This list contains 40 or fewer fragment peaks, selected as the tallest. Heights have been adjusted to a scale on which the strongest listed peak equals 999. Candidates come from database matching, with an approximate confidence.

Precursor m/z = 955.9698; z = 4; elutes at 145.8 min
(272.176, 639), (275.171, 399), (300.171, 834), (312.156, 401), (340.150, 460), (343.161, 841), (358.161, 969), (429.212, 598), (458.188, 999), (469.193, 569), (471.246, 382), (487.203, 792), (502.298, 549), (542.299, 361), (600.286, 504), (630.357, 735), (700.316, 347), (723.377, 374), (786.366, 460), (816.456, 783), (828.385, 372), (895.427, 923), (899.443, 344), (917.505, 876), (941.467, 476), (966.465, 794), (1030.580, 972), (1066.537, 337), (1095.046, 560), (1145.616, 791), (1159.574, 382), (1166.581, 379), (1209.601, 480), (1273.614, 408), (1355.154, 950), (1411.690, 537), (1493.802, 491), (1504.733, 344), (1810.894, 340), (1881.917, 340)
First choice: NVEDIELWLYEVEGHLASDDYGKDLTSVQNLQK (near certain)
Molecular formula: C169H258N42O59 | Theoretical neutral mass: 3819.8479 Da | Precursor error: +0.6 ppm | Bond coverage: 20 of 32 | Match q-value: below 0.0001 | From protein: Spectrin alpha chain, non-erythrocytic 1 (sptan1, A0A8C4ER16) | Residues: 686-718 | Organism: Dicentrarchus labrax | Measured neutral mass: 3819.850 Da
Marked peaks: 275.171 (y2); 502.298 (y4); 630.357 (y5); 816.456 (y7); 917.505 (y8); 1030.580 (y9); 1145.616 (y10); 1493.802 (y13); 1810.894 (y16); 1881.917 (y17); 941.467 (y17 2+); 1066.537 (y19 2+); 1095.046 (y20 2+); 1159.574 (y21 2+); 1273.614 (y23 2+); 1355.154 (y24 2+); 1411.690 (y25 2+); 1504.733 (y26 2+); 343.161 (b3); 458.188 (b4); 700.316 (b6); 272.176 (LW-CO internal); 300.171 (LW internal); 340.150 (EDI-H2O internal); 358.161 (EDI internal); 429.212 (ELW internal); 471.246 (DIEL internal); 487.203 (EDIE internal); 542.299 (IELW internal)

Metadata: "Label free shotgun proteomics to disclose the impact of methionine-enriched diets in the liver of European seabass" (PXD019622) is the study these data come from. The analysed material came from Dicentrarchus labrax. The proteins underwent trypsin digestion. The experiment used Q Exactive as its mass spectrometer.